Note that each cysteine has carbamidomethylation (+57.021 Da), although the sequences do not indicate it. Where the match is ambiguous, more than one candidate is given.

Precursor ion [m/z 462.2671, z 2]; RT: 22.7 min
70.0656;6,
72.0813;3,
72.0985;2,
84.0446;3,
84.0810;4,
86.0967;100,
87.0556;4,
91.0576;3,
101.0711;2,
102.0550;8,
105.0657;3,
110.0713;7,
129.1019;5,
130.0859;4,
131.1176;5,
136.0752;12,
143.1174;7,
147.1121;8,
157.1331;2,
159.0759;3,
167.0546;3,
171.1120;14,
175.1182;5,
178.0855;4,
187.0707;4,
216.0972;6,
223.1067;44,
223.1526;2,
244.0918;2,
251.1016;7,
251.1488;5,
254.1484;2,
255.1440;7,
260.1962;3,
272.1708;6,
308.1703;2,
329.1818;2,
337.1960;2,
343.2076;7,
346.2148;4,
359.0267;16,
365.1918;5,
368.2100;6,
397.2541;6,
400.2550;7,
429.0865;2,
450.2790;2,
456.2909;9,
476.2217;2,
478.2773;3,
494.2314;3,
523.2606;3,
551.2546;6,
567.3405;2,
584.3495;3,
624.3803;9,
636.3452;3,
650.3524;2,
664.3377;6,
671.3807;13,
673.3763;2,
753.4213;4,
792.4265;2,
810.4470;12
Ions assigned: 147.11 y1 +K, 260.20 y2 +I, 397.25 y3 +H, 624.38 y6 +GGL, 753.42 y7 +E, 810.45 y8 +G, 171.11 b2 +LG, 664.34 b7, 129.10 y1-H2O, 130.09 y1-NH3, 368.21 y7-H2O++, 792.43 y8-H2O, 143.12 a2, 636.35 a7, 159.08 int. GE-CO, 187.07 int. GE, 223.15 int. LH-CO, 244.09 int. GEG, 251.15 int. LH, 308.17 int. GLH, 365.19 int. GGLH, 84.04 imm E-H2O, 84.08 imm K-NH3, 86.10 imm L/I, 102.06 imm E, 110.07 imm H
Best match: LGEGGLHIK [99%]
Theoretical neutral mass: 922.5236 Da
Error: -4.3 ppm
Explained intensity: 52%
Bonds covered: 6 of 8
Protein match: HTH HARE-type domain-containing protein (NITMOv2_0042, A0A0K2G697)
Species: Nitrospira moscoviensis
Neutral mass: 922.520 Da

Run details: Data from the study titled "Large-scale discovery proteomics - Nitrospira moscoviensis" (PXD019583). Biological source: Nitrospira moscoviensis. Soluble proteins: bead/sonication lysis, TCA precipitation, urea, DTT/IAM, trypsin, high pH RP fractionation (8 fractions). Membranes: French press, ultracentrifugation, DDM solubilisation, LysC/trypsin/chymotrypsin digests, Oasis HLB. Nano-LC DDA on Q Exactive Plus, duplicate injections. The protease used was trypsin.